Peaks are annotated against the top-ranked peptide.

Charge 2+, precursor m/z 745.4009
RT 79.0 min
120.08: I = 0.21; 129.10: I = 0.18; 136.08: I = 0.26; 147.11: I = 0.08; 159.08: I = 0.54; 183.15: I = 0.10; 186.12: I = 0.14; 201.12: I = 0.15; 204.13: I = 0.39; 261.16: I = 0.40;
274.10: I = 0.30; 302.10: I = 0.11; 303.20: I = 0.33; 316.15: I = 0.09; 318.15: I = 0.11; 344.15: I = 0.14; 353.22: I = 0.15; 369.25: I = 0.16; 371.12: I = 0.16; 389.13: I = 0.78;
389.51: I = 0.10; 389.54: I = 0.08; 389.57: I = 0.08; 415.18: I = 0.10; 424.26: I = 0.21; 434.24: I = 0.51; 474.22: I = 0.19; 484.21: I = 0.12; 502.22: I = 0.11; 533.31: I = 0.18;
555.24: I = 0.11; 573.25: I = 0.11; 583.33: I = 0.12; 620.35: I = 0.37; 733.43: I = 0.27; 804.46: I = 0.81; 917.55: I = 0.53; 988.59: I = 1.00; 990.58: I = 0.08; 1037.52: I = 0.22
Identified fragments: y10 988.59 | y8 804.46 | b4 389.13 | b2 159.08 | y9 917.55 | y4 434.24 | y2 204.13 | y6 620.35 | y3 303.20 | b3 274.10 | y7 733.43 | a5 474.22 | y1-18 129.10 | y5 533.31 | int IALA 369.25 | b4-18 371.12 | int LS 201.12 | y2-18 186.12 | int DDI 344.15 | b5-18 484.21 | b6 573.25 | int ADD 302.10 | b6-18 555.24 | int SVM 318.15 | b5 502.22 | int ADDI 415.18 | y1 147.11
Match: SADDIALALSVMVGK - firm
Modifications: none; Calculated mass: 1488.7858 Da; Backbone bonds with an ion: 13 of 14; Neutral mass: 1488.787 Da; Residues whose order the peaks leave open: S1-A2

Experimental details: Recorded for this sample: organism: Treponema phagedenis; material: cell pellet. Digest: trypsin. The data come from Q Exactive.